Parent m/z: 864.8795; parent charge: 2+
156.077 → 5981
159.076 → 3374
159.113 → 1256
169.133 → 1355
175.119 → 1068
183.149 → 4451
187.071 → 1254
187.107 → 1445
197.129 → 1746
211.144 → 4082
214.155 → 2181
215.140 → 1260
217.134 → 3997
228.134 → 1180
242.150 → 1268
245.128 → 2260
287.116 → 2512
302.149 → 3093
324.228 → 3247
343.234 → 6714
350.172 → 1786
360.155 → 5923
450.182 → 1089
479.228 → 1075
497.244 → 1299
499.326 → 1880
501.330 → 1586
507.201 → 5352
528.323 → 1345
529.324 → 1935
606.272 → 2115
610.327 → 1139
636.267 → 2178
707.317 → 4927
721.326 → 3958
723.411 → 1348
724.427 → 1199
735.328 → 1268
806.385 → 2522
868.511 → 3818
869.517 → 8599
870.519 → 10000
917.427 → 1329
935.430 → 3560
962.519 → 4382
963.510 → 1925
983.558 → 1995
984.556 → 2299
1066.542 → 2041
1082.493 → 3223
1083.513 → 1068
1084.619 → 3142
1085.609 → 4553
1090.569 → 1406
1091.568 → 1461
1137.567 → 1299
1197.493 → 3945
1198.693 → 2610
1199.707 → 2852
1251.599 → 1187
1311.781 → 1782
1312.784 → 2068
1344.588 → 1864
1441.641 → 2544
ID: TGEPFDFEVTVGYMH, very strong
Formula: C79H109N17O25S
Monoisotopic mass: 1727.7501 Da
Share of listed intensity explained: 30%
Bond coverage: 12 of 14
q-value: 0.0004
Organism: Aquifex aeolicus
Termini: one end was not made by the enzyme
Matched peaks:
- 156.077: y1
- 159.076: b2
- 287.116: y2
- 360.155: PFD internal
- 450.182: y3
- 507.201: y4
- 606.272: y5
- 636.267: PFDFE internal
- 707.317: y6
- 721.326: y12(2+)
- 806.385: y7
- 917.427: y8-H2O
- 935.430: y8
- 1082.493: y9
- 1344.588: y11
- 1441.641: y12

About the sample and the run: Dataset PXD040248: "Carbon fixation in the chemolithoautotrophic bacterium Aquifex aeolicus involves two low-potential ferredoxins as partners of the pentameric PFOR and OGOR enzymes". The biological material was derived from Aquifex aeolicus. Recorded for this sample: strain: VF5; material: cells; medium: SME mineral medium with thiosulfate under H2/CO2; time: late exponential phase; extract: total protein extract (5% SDS), S-Trap digestion. The protein sample was treated with trypsin for digestion. Fragment spectra were generated by HCD and measured on Q Exactive.